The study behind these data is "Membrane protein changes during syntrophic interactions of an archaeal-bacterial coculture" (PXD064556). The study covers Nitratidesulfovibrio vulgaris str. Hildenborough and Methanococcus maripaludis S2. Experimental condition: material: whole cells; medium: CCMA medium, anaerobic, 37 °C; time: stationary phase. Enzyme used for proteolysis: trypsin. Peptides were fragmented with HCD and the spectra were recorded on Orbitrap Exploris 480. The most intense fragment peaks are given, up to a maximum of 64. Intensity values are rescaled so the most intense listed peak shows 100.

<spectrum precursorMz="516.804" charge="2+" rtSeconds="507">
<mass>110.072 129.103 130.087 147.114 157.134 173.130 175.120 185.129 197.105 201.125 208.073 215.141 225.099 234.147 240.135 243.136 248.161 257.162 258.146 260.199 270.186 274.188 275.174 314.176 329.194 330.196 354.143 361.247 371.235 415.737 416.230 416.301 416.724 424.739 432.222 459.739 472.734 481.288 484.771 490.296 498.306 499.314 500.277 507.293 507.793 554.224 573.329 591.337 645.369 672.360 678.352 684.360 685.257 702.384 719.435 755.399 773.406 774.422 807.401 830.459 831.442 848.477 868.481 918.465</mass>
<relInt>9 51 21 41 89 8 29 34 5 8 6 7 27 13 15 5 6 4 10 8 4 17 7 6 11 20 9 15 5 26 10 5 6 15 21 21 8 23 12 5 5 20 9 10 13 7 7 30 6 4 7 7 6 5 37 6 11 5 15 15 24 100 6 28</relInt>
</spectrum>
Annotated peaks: 147.114: y1 +K; 260.199: y2 +L; 361.247: y3 +T; 591.337: y5 +TE; 719.435: y6 +K; 848.477: y7 +E; 424.739: y7 2+; 481.288: y8 2+ +I; 185.129: b2 +AI; 314.176: b3 +E; 672.360: b6 +KTE; 773.406: b7 +T; 129.103: y1-H2O; 130.087: y1-NH3; 573.329: y5-H2O; 830.459: y7-H2O; 831.442: y7-NH3; 415.737: y7-H2O 2+; 416.230: y7-NH3 2+; 755.399: b7-H2O; 868.481: b8-H2O; 157.134: a2; 507.793: p-H2O 2+; 215.141: internal TL; 240.135: internal EK-H2O; 243.136: internal IE; 258.146: internal EK
Peptide: AIEKTETLK
Certainty: 99%
Molecular formula: C45H81N11O16; Monoisotopic mass: 1031.5863 Da; Intensity explained: 61%; Source protein: Uncharacterized protein (MMP0532, Q6LZU1); Residues: 286-294; Measured neutral mass: 1031.593 Da
Probably mixed in: SHEAEMISK (2+), giving 225.099: b2; 234.147: y2; 354.143: b3; 554.224: b5; 678.352: y6; 807.401: y7